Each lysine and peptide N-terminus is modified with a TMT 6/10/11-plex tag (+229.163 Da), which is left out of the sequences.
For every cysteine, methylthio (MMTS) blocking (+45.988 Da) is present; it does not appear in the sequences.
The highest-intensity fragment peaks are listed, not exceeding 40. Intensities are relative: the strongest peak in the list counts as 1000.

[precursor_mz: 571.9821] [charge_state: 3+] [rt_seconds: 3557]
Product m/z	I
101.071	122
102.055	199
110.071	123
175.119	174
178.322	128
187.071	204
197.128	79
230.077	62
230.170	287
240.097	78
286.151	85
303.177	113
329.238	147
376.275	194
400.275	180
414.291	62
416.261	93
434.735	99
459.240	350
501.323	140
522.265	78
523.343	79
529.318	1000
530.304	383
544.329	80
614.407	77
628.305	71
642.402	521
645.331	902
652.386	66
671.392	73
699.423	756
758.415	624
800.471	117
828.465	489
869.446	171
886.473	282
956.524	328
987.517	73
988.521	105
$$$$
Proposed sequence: VAELGEQIDNLQR [very high]
Modified residues: only the fixed ones
Monoisotopic mass: 1712.9260 Da
Mass error: -0.9 ppm
Matched intensity: 83%
Neutral mass: 1712.924 Da
Cleavage: one end was not made by the enzyme
Residues the ladder does not order: none
Matched peaks: imm Q at 101.071, imm E at 102.055, y1 at 175.119, internal GE at 187.071, internal DN at 230.077, tag ion at 230.170, y2-NH3 at 286.151, y2 at 303.177, b1 at 329.238, b2 at 400.275, y3 at 416.261, y7-H2O++ at 434.735, a3 at 501.323, b3 at 529.318, y4 at 530.304, a4 at 614.407, y5-NH3 at 628.305, b4 at 642.402, y5 at 645.331, b5 at 699.423, y6 at 758.415, a6 at 800.471, b6 at 828.465, y7-NH3 at 869.446, y7 at 886.473, b7 at 956.524

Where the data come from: Sample species: Mus musculus. Sample conditions: strain: C57BL/6J; material: quadriceps muscle; extract: TiO2 phosphopeptide enrichment (acetyl-lysine flow-through); sex: female; mixed groups: young, aged, aged + Corylin, pooled reference. The digestion used trypsin. Which instrument? Orbitrap Fusion Lumos.